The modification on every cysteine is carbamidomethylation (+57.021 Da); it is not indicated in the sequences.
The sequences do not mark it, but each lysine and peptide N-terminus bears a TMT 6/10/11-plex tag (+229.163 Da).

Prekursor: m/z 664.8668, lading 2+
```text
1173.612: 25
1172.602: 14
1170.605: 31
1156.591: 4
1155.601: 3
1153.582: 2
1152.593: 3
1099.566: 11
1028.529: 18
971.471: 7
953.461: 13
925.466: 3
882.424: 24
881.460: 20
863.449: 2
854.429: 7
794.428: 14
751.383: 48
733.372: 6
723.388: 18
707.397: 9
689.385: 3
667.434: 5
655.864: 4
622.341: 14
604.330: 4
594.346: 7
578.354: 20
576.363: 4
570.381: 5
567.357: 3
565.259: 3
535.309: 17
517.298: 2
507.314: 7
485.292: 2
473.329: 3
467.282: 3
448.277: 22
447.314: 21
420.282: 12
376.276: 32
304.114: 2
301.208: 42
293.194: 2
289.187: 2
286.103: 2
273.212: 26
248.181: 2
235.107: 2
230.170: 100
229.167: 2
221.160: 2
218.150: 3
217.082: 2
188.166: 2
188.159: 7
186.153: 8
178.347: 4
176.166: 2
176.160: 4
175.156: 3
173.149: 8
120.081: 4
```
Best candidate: AFSSEMAK, probability 0.99
PTMs: only the fixed ones
Formula: C53[13C]8H99N11[15N]2O17S
Monoisotopic mass: 1327.7212 Da
Error: -1.6 ppm
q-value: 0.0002
Source protein: Protein mono-ADP-ribosyltransferase PARP9 (PARP9, Q8IXQ6)
Position in protein: 478-485
Taxon: Homo sapiens
Observed mass: 1327.719 Da
Ions assigned: {"F immonium": 120.081, "internal SE": 217.082, "intact tag": 230.170, "internal FS": 235.107, "a1": 273.212, "internal SSE-H2O": 286.103, "b1": 301.208, "internal SSE": 304.114, "y1": 376.276, "a2": 420.282, "y2": 447.314, "b2": 448.277, "a3": 507.314, "b3-H2O": 517.298, "b3": 535.309, "y3": 578.354, "a4": 594.346, "b4-H2O": 604.330, "b4": 622.341, "p-H2O^2": 655.864, "y4-H2O": 689.385, "y4": 707.397, "a5": 723.388, "b5-H2O": 733.372, "b5": 751.383, "y5": 794.428, "a6": 854.429, "y6-H2O": 863.449, "y6": 881.460, "b6": 882.424, "a7": 925.466, "b7": 953.461, "y7": 1028.529}

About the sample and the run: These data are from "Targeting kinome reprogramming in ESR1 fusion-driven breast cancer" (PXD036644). Organisms in this study: Homo sapiens and Mus musculus. Sample details: material: patient-derived xenograft tumor; clinical group: ER-positive breast cancer; fraction: 05. Protein cleavage by trypsin. Spectra were recorded on LTQ Orbitrap using HCD fragmentation.